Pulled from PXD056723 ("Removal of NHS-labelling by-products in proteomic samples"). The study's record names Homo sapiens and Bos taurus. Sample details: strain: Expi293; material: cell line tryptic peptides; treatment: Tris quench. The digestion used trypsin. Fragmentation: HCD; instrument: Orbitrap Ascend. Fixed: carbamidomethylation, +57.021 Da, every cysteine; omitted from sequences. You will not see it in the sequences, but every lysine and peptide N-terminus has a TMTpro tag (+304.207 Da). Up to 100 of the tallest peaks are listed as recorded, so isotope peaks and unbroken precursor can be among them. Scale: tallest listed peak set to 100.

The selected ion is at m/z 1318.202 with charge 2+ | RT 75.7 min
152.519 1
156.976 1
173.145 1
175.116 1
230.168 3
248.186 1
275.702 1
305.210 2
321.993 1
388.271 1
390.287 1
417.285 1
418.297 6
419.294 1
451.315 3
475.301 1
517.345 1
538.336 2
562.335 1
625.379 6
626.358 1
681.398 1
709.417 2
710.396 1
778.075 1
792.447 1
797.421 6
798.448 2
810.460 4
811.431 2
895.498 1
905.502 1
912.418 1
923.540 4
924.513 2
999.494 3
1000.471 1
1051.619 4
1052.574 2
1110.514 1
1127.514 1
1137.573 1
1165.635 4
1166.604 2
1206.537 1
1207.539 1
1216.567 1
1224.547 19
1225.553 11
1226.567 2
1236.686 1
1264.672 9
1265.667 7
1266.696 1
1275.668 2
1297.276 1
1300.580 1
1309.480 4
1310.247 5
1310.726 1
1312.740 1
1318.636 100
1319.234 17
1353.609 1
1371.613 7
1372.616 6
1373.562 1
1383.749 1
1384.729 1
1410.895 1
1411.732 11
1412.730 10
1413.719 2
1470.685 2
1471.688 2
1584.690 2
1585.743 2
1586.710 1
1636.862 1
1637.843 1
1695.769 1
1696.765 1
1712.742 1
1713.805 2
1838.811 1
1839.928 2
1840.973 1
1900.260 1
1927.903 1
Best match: IGSFTIQNVFPQSDGDSSK - 90%
Modifications: only the fixed ones
Calculated monoisotopic mass: 2634.3786 Da
Matched intensity: 15%
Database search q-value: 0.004
Protein's organism: Homo sapiens
Labelled peaks:
* 451.315 = y1
* 625.379 = y3
* 797.421 = y5
* 999.494 = y7
* 418.297 = b1
* 709.417 = b4
* 810.460 = b5
* 923.540 = b6
* 1051.619 = b7
* 1165.635 = b8
* 1636.862 = b12
* 1110.514 = y8-NH3
* 1695.769 = y13-NH3
* 792.447 = b5-H2O
* 305.210 = cleaved tag
* 1696.765 = y13-NH3 isotope